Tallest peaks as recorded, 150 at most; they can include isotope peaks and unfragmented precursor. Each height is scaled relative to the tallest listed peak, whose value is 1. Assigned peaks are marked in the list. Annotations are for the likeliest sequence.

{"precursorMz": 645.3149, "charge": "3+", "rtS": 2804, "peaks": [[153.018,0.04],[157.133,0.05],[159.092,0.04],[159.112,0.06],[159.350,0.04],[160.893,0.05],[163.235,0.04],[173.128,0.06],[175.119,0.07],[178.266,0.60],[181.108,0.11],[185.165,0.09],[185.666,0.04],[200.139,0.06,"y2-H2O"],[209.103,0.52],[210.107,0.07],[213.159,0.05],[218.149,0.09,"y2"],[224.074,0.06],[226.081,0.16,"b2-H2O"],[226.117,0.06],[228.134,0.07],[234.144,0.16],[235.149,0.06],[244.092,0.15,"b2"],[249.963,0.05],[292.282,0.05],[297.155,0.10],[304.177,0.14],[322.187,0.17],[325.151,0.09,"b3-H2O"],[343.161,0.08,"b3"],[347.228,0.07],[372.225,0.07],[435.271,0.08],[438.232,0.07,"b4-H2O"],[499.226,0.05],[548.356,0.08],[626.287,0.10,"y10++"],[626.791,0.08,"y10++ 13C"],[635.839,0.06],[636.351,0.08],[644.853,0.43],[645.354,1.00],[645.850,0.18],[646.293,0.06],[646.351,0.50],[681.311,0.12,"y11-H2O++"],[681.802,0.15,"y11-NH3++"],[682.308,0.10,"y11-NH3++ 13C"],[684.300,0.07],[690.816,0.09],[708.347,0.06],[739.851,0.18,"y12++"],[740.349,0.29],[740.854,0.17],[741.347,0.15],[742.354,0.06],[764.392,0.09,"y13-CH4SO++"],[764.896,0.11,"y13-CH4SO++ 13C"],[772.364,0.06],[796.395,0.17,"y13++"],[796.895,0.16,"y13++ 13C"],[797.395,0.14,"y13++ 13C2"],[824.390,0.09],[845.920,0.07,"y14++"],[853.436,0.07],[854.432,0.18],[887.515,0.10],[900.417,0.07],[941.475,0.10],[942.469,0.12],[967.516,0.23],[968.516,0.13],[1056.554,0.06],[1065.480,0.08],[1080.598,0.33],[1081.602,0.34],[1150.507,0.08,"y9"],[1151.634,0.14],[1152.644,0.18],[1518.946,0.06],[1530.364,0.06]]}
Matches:
1. ENVLVQTLNHEM[Oxidation]YEAK	very likely
PTMs: oxidation on M12; Molecular formula: C83H132N22O29S; Monoisotopic mass: 1932.9251 Da; Precursor mass error: -1.2 ppm; Cleavages seen: 6 of 15; Observed mass: 1932.923 Da; Stretches of unproven order: E1-N2, V5-Q6, L8-E14, A15-K16
Probable co-eluting peptide: HALIIYDDLSK/2 at m/z 644.35, with 209.103: b2, 234.144: y2, 322.187: b3, 347.228: y3, 435.271: b4, 548.356: b5, 740.349: y6, 941.475: b8

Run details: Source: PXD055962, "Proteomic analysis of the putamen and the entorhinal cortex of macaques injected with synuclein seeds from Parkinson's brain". Digestion was done with trypsin. The mass spectrometer used was Orbitrap Fusion Lumos, with HCD as the fragmentation method.